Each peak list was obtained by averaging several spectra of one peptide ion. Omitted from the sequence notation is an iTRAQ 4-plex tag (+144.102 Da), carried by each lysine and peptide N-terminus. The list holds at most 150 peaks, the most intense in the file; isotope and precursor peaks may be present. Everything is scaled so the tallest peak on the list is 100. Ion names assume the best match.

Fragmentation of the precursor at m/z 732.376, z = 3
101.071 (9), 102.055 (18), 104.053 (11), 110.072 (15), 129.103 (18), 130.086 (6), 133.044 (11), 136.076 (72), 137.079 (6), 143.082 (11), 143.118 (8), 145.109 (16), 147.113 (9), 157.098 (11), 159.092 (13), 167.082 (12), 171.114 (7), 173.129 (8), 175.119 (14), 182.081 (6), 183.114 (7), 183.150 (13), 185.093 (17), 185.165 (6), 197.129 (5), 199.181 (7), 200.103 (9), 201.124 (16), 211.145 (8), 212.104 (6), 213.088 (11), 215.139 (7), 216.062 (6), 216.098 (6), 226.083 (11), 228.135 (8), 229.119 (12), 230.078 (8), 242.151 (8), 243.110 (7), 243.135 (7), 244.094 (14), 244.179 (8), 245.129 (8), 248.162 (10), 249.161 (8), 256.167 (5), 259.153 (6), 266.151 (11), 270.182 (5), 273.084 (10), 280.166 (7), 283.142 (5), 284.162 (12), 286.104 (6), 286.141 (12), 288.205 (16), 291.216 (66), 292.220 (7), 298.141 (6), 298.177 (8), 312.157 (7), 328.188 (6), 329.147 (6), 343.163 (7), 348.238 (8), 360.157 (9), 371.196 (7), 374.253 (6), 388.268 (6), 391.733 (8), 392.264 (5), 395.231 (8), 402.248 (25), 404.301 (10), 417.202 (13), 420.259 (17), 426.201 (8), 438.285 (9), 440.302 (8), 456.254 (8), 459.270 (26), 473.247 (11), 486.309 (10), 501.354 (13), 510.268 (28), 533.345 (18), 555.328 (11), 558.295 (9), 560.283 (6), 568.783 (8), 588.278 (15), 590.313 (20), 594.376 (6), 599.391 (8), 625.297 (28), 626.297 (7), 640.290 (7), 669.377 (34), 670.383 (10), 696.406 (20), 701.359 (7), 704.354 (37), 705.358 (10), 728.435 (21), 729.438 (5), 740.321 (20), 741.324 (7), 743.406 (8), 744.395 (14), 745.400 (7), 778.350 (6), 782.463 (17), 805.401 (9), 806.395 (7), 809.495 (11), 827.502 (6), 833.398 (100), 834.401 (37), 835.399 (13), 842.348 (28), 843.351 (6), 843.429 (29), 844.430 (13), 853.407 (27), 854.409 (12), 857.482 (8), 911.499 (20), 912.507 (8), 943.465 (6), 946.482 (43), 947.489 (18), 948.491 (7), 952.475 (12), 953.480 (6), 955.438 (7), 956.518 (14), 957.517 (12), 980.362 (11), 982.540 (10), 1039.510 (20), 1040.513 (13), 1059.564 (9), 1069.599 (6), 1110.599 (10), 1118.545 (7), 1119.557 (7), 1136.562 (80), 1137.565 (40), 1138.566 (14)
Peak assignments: b(7) 833.40 | y(10) 1136.56 | b(8) 946.48 | y(10) M+1 1137.57 | b(6) 704.35 | b(7) M+1 834.40 | y(5) 625.30 | y(4) 510.27 | y(7) 853.41 | b(4) 459.27 | b(3) 402.25 | y(6) 740.32 | b(5) 590.31 | y(9) 1039.51 | b(8) M+1 947.49 | imm. E 102.06 | intact tag 145.11 | y(1) 175.12 | y(10) M+2 1138.57 | b(7) M+2 835.40 | y(9) M+1 1040.51 | y(7) M+1 854.41 | y(8) 952.48 | internal PSV 284.16 | internal PSV-H2O 266.15 | imm. M 104.05 | b(6) M+1 705.36 | b(9) 1059.56 | a(7) 805.40 | y(10) 2+ 568.78 | internal LPS 298.18 | a(7) M+1 806.40 | y(6) M+1 741.32 | y(5) M+1 626.30 | b(8) M+2 948.49 | internal LPS-H2O 280.17 | y(10)-H2O M+1 1119.56 | y(10)-H2O 1118.55 | y(8) M+1 953.48 | internal VID 328.19 | a(3) 374.25
Rank 1: GSIGMNELLPSVIDDFTSR
Reliability: very high
Modifications: only the fixed ones
Elemental formula: C92[13C]3H155N24[15N]O32S
Theoretical neutral mass: 2194.1062 Da
Cleavages seen: 14 of 18
Stretches of unproven order: G1-I3, F16-S18

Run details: organism=Plasmodium falciparum. Note that fragmentation was by HCD.